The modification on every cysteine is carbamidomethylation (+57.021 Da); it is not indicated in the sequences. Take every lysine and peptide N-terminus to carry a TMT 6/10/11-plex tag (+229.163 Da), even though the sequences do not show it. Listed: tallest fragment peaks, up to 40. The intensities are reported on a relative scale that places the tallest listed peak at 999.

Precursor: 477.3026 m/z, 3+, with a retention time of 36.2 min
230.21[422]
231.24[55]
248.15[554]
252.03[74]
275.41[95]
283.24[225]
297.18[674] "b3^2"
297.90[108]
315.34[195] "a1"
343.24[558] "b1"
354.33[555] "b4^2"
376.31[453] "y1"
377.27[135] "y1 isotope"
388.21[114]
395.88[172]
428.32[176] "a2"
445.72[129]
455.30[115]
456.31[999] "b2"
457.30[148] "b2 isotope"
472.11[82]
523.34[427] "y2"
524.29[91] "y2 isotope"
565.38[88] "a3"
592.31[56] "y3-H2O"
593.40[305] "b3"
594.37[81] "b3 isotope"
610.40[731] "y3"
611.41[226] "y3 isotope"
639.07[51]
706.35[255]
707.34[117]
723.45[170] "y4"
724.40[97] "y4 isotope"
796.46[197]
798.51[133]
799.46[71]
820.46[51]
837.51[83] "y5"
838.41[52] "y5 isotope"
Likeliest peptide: LIHNLSFK
ID confidence: 99%
Calculated monoisotopic mass: 1428.8859 Da
Matched intensity: 68%
Backbone bonds with an ion: 7 of 7
Protein match: N-sulfoglucosamine sulfohydrolase (Sgsh, Q9JHK6)
Precursor neutral mass: 1428.886 Da
Residues whose order the peaks leave open: none

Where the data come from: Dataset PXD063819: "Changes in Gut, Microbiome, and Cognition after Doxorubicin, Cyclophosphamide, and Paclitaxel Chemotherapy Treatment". Species of origin: Mus musculus. Digestion enzyme: trypsin. The instrument in this experiment was Orbitrap Eclipse. Fragment masses are of low resolution, good to about 0.5 m/z.